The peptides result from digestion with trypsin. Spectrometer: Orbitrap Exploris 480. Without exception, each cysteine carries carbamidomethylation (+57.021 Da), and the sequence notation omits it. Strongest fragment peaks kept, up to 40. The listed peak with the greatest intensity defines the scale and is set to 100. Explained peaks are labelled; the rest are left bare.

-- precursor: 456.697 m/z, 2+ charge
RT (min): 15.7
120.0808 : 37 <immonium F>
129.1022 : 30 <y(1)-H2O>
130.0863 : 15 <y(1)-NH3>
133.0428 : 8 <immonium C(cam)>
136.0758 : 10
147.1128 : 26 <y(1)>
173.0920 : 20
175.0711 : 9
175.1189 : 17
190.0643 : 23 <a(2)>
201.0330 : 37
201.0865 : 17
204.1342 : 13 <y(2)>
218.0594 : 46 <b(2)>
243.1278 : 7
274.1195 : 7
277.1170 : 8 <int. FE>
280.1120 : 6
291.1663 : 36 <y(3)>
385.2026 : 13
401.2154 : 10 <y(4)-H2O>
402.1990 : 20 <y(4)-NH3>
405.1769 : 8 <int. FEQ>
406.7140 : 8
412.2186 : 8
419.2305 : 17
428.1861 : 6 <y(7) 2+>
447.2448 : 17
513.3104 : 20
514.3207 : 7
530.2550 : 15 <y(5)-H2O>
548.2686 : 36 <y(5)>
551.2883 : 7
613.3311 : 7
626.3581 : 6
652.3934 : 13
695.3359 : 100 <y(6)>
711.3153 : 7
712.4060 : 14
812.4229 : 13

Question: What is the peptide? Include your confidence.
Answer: GCFEQSGK [99%]

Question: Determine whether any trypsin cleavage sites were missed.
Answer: It has none.

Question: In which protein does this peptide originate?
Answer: Alpha-2-macroglobulin (LOC127362163, A0A8P4KEH9), residues 1092 to 1099; the same sequence is also encoded elsewhere (other genes: 12).

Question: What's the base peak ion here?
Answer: The peak at m/z 695.3359 is the ion y(6), which here means the last 6 residues (FEQSGK), charge 1+.

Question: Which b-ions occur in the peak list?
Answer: b2.